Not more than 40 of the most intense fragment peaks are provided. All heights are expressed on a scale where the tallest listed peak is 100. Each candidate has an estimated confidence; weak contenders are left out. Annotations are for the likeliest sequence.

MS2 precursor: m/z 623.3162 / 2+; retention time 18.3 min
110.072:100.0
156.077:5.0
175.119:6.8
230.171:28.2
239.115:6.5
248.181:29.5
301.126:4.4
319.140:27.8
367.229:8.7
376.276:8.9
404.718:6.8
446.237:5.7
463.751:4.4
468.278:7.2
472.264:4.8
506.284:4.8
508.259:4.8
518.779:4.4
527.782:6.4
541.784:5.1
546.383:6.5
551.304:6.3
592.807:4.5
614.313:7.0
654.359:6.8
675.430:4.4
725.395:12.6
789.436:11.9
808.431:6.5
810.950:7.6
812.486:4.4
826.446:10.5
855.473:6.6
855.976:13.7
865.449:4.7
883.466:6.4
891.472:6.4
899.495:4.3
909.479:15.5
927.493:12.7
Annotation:
- Imm-H, 110.072
- cleaved tag, 230.171
- internal-TH, 239.115
- y2, 319.140
- b1, 367.229
- b5-H2O²⁺, 404.718
- b2, 468.278
- precursor-H2O²⁺, 614.313
- b3, 654.359
- b4, 725.395
- b5-H2O, 808.431
- b5, 826.446
- a6, 899.495
- b6-H2O, 909.479
- b6, 927.493
Rank 1: (+229.16)-HTWATTHY
ID confidence: very strong, 99%
Formula: C55[13C]4H81N14[15N]O15; Calculated monoisotopic mass: 1244.6141 Da; Backbone bonds with an ion: 6 of 7; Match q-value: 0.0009; From protein: Rab effector Noc2 (Rph3al, O54880); Location: 295-302; Organism: Rattus norvegicus; Residues the ladder does not order: H7-Y8

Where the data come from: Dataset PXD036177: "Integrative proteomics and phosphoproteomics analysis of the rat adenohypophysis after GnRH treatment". Taxon: Rattus norvegicus. Conditions of this sample: material: adenohypophysis; multiplexed conditions: negative control and GnRH (gonadorelin) treated. The sample was digested using trypsin. Acquired on Q Exactive HF with HCD.